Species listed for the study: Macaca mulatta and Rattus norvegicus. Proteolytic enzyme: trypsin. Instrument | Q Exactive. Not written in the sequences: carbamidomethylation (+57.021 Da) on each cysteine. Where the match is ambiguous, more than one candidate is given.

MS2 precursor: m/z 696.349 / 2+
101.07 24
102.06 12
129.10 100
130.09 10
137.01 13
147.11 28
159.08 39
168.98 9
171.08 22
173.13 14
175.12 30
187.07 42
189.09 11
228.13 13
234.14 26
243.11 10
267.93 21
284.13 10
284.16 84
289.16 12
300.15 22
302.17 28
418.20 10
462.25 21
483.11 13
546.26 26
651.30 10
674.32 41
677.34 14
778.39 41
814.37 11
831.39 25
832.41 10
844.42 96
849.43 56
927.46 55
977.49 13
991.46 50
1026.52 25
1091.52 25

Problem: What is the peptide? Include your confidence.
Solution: STLVM[Oxidation]GIQQENR, probability 99%

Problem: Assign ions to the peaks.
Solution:
175.12,y_1
289.16,y_2
418.20,y_3
546.26,y_4
674.32,y_5
844.42,y_7
991.46,y_8
189.09,b_2
302.17,b_3
927.46,y_8-CH4SO
171.08,b_2-H2O
284.16,b_3-H2O
101.07,Imm-Q
102.06,Imm-E

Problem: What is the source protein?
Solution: FGFR1 oncogene partner 2 homolog (Fgfr1op2, Q6TA25, Rattus norvegicus), residues 63 to 74 (other genes whose proteins hold it: 2).

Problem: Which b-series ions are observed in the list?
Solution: b2 and b3.